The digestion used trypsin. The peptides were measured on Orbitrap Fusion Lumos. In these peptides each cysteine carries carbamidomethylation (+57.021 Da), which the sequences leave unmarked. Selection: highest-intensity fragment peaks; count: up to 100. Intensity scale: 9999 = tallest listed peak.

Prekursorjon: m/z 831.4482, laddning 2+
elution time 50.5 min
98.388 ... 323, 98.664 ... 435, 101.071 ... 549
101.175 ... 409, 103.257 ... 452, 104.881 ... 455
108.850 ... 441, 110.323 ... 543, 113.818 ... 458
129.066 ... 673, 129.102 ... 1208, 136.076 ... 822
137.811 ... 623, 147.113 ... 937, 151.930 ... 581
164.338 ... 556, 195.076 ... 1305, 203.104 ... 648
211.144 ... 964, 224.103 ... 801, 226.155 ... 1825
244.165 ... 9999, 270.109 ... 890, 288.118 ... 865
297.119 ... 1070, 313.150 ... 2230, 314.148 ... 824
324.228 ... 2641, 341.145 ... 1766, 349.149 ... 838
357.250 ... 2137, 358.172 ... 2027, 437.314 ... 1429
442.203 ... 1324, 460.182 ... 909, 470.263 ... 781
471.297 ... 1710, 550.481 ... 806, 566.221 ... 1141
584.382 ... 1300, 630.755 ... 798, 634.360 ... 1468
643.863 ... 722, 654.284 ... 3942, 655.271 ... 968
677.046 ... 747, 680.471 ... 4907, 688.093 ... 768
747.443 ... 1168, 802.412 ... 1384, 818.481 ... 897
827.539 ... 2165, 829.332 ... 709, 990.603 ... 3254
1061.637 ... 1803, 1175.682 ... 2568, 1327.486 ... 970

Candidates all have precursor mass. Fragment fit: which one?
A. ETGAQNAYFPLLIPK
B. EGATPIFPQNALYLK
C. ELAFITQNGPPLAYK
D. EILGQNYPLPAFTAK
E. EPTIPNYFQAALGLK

Final answer: A, ETGAQNAYFPLLIPK.

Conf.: confident, 99%
Assigned peaks: imm Q 101.07 | GA internal 129.07 | y1-18 129.10 | imm Y 136.08 | y1 147.11 | a2 203.10 | PL internal 211.14 | y2-18 226.16 | y2 244.17 | b3-18 270.11 | b3 288.12 | AQN internal 314.15 | PLL internal 324.23 | b4-18 341.15 | NAY internal 349.15 | y3 357.25 | TGAQ internal 358.17 | PLLI internal 437.31 | FPLL internal 471.30 | y11-17^2 643.86 | b7-18 654.28 | b7-17 655.27 | y6 680.47 | y7 827.54 | y8 990.60 | y9 1061.64 | y10 1175.68